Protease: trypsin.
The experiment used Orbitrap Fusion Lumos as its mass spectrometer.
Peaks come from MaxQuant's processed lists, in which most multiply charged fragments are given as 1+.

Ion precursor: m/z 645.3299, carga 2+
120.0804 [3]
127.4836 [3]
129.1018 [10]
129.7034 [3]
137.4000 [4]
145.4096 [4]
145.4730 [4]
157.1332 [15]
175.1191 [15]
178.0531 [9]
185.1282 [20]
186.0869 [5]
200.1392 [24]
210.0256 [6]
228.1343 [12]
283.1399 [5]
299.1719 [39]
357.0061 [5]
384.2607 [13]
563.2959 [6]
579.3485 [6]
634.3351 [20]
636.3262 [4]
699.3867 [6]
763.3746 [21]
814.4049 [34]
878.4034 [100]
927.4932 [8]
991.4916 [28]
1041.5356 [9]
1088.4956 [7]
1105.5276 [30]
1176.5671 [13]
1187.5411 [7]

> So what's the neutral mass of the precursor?
1288.645 Da [(m/z − 1.00728) × 2].

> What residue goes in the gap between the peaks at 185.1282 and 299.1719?
Spacing 114.0437 -> asparagine (N), residue mass 114.0429.

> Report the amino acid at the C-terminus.
Arginine, R.

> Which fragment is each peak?
175.1191	y1
563.2959	y4
634.3351	y5
763.3746	y6
878.4034	y7
991.4916	y8
1105.5276	y9
1176.5671	y10
185.1282	b2
299.1719	b3
814.4049	y7-CH4SO
927.4932	y8-CH4SO
1041.5356	y9-CH4SO
1088.4956	y9-NH3
157.1332	a2
636.3262	parent-H2O^2
186.0869	internal-AN
200.1392	internal-NI-CO
228.1343	internal-NI

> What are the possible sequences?
LANIDEAM(ox)LQR (99%)

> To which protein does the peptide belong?
Arginine--tRNA ligase, cytoplasmic (Rars1, Q9D0I9), residues 547 to 557.